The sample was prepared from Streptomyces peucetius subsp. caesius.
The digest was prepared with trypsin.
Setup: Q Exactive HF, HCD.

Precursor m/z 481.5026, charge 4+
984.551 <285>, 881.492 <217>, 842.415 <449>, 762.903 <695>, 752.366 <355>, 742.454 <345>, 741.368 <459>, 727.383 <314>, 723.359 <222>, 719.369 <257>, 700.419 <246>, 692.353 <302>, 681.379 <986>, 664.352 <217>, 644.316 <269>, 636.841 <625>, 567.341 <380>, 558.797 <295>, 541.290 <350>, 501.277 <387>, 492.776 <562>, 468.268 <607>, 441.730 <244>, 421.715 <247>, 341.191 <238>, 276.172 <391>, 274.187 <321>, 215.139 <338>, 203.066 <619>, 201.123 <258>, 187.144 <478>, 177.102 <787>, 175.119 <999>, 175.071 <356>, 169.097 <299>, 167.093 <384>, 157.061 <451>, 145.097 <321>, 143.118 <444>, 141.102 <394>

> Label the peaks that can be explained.
175.071	a2
175.119	y1
203.066	b2
274.187	y2
341.191	y5++
468.268	y3
541.290	y14+++
567.341	y4
664.352	y5-NH3
681.379	y5
719.369	b14-H2O++
727.383	y12++
762.903	y13++
881.492	y7

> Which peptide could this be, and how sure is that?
{"SDVPAFRPGDTVNVH(+57.02)VR": 0.90}

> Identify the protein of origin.
Large ribosomal subunit protein bL19 (rplS, A0ABY6ICF9), residues 15 to 31.